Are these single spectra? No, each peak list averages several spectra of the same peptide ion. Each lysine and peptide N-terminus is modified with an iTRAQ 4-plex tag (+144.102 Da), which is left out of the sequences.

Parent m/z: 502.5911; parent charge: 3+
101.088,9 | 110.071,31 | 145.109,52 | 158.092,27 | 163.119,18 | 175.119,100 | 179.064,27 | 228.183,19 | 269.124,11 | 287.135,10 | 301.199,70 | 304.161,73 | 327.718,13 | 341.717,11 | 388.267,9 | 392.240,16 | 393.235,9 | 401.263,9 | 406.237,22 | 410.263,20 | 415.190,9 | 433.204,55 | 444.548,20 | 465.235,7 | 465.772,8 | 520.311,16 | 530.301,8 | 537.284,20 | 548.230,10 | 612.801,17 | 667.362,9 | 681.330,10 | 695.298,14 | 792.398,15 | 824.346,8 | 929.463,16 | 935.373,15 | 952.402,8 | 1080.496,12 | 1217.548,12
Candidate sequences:
1. HKQEFDEER, 0.99
Elemental formula: C59[13C]6H100N18[15N]2O21
Theoretical neutral mass: 1504.7514 Da
Peak identities:
ion	m/z
y_1	175.12
y_2	304.16
y_3	433.20
y_4	548.23
y_5	695.30
y_6	824.35
y_7	952.40
y_8^2+	612.80
b_3^2+	341.72
b_4^2+	406.24
b_6^2+	537.28
y_1-NH3	158.09
y_2-NH3	287.14
y_3-H2O	415.19
y_7-NH3	935.37
int KQ	401.26
int KQE	530.30
Imm-H	110.07
whole tag	145.11

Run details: Taxon: Arabidopsis thaliana. Ion dissociation was performed by HCD.